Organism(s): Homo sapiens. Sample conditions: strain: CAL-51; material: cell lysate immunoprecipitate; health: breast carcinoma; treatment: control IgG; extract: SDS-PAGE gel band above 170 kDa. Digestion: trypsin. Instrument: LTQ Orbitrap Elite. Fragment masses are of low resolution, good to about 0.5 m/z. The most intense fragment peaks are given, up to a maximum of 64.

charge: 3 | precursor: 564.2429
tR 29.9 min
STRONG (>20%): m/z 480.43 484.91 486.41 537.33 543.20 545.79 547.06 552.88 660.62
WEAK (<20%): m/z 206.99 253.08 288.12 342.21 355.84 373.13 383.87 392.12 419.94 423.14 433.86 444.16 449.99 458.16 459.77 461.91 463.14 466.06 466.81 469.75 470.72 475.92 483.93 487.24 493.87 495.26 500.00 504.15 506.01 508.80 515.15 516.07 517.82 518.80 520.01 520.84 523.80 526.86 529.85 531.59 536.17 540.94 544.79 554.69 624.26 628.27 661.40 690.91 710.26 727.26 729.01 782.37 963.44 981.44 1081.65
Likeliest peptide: FSHSGSYSQHM[Oxidation]NHR - highly likely, 90%
Chemical formula: C70H99N25O23S; Monoisotopic mass: 1689.7066 Da; Mass error: +0.1 ppm; Explained intensity: 24%; Backbone bonds with an ion: 5 of 13; Precursor neutral mass: 1689.707 Da; Residues whose order the peaks leave open: F1-S2, S4-S6, S8-Q9, H10-R14
Peak assignments: y12^3 = 486.41; y11^2 = 660.62; y7^2 = 463.14; a2 = 206.99; y8^2 = 544.79; b7^2 = 383.87; y5^2 = 355.84; b9 = 981.44; b9-18 = 963.44; y5 = 710.26; y12^2 = 729.01